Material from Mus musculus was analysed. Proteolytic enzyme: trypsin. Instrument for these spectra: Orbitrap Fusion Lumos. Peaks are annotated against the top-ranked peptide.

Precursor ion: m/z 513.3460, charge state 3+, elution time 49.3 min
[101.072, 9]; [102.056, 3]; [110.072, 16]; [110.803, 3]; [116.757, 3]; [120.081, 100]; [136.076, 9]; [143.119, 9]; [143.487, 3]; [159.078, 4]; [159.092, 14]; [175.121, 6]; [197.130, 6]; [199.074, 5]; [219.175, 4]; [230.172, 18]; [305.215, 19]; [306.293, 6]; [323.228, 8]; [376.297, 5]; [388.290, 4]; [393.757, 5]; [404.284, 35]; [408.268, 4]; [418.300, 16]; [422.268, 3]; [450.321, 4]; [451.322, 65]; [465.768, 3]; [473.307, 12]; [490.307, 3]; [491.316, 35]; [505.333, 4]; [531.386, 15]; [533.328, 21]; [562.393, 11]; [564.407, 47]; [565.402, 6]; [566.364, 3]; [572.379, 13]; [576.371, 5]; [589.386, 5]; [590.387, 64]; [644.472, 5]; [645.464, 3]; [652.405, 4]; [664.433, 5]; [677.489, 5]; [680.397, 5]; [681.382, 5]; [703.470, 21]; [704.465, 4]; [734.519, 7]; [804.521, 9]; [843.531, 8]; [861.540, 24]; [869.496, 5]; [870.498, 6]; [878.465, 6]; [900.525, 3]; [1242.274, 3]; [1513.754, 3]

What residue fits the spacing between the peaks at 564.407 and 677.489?
Here the gap is 113.082, a match for leucine or isoleucine (L/I) with its residue mass of 113.084.

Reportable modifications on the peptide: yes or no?
Modified: yes (a TMTpro tag on the N-terminus and a TMTpro tag on K9).

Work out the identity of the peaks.
451.32 [y(1)] | 564.41 [y(2)] | 677.49 [y(3)] | 734.52 [y(4)] | 404.28 [b(1)] | 491.32 [b(2)] | 590.39 [b(3)] | 703.47 [b(4)] | 804.52 [b(5)] | 861.54 [b(6)] | 473.31 [b(2)-H2O] | 572.38 [b(3)-H2O] | 843.53 [b(6)-H2O] | 562.39 [a(3)] | 159.08 [int(TG)] | 305.22 [intact tag]

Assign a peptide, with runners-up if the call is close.
* [+304.2071]-VSVLTGIIK[+304.2071] (high, 99%)

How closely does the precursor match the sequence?
By calculation the m/z is 513.3439, which means an error of +4.0 ppm.